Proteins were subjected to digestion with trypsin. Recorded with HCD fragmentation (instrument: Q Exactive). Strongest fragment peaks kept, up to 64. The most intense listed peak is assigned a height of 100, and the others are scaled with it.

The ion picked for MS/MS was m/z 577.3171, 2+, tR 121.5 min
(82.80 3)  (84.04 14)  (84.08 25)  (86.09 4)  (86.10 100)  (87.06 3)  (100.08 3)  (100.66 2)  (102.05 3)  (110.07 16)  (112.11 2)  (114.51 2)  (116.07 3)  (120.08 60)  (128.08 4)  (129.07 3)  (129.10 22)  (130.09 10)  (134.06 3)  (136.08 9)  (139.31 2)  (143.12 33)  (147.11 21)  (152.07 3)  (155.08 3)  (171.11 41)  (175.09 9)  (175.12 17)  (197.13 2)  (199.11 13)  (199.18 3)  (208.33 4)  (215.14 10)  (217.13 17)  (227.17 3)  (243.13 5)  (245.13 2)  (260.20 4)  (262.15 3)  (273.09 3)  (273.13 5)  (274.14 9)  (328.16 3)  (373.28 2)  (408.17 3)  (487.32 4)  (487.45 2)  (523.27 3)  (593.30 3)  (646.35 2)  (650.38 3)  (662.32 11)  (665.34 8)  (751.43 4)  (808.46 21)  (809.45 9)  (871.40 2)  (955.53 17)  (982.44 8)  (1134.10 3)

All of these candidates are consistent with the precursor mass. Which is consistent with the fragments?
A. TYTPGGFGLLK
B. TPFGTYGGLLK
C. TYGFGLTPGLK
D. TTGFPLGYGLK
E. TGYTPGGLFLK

Best fit: B
Ion types: b and y; matched: 3 for A, 9 for B, 2 for C, 3 for D and 2 for E.

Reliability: high
Peaks accounted for: 147.11 [y_1], 260.20 [y_2], 373.28 [y_3], 487.32 [y_5], 650.38 [y_6], 751.43 [y_7], 808.46 [y_8], 955.53 [y_9], 199.11 [b_2], 129.10 [y_1-H2O], 130.09 [y_1-NH3], 328.16 [b_3-H2O], 171.11 [a_2], 199.18 [int(LL-CO)], 217.13 [int(PF-CO)], 227.17 [int(LL)], 245.13 [int(PF)], 84.08 [imm K-NH3], 86.10 [imm L/I], 120.08 [imm F], 136.08 [imm Y]